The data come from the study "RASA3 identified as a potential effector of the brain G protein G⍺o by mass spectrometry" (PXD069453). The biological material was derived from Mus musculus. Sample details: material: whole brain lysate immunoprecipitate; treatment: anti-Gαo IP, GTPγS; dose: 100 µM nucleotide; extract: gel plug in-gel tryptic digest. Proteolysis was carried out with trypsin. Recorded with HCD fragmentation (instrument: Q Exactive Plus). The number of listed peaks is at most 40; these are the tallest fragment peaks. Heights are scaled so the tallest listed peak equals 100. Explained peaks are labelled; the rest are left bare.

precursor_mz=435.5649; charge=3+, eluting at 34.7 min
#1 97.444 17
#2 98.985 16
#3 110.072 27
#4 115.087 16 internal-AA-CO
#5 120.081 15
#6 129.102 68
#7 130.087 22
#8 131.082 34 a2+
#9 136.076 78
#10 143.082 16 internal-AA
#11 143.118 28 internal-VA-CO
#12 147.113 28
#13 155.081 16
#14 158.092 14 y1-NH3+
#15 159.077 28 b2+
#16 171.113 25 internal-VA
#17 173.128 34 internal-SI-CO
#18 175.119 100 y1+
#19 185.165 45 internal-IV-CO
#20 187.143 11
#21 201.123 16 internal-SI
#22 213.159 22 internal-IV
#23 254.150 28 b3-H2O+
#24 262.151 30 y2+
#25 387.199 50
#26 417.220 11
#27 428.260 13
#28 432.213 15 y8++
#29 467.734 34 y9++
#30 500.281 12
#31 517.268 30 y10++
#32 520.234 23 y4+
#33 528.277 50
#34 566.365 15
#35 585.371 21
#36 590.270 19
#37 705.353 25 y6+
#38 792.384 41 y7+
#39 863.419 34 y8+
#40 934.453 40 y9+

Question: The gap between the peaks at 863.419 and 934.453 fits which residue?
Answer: Observed difference: 71.034. Matching residue: alanine (A). Residue mass: 71.037.

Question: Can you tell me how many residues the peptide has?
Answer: It has 13 residues.

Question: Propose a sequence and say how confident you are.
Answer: ASIVAASGKEESR 99%

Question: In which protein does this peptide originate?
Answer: G protein-regulated inducer of neurite outgrowth 3 (Gprin3, Q8BWS5), residues 13 to 25.

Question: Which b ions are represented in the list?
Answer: b2.

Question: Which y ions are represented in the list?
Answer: y1, y2, y4, y6, y7, y8, y9 and y10.